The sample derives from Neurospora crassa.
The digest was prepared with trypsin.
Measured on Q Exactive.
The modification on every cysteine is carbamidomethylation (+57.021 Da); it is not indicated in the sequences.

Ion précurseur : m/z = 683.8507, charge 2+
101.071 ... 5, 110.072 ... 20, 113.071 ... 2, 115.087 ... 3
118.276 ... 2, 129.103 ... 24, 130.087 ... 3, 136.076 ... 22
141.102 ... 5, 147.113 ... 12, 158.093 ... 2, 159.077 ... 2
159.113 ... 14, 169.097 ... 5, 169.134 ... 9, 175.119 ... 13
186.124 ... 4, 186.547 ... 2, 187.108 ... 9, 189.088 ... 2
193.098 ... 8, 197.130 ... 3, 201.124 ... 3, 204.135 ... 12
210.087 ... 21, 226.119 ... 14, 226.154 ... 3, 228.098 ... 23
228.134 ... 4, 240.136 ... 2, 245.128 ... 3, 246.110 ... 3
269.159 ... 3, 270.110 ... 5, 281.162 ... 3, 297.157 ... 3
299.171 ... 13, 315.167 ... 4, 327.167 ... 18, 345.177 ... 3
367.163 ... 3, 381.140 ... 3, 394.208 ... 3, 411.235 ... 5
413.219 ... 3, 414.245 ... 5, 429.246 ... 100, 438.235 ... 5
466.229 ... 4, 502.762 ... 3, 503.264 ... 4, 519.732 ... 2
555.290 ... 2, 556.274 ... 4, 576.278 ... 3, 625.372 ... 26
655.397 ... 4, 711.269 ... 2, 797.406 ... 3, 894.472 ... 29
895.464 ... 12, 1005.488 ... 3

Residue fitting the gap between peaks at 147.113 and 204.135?
A difference of 57.022 is observed; it matches glycine (G), residue mass 57.021.

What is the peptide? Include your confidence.
ASSVQPGDPVPQGK
Certainty: very high, 99%

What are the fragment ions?
147.113 → y1
204.135 → y2
429.246 → y4
625.372 → y6
797.406 → y8
894.472 → y9
159.077 → b2
246.110 → b3
345.177 → b4
129.103 → y1-H2O
130.087 → y1-NH3
186.124 → y2-H2O
187.108 → y2-NH3
315.167 → y3-NH3
411.235 → y4-H2O
1005.488 → y10-NH3
502.762 → y10-H2O++
228.098 → b3-H2O
327.167 → b4-H2O
169.134 → internal PV-CO
197.130 → internal PV
226.119 → internal QP
228.134 → internal VQ
270.110 → internal PGD
367.163 → internal PGDP
466.229 → internal PGDPV
101.071 → Q immonium

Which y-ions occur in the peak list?
y1, y2, y4, y6, y8 and y9.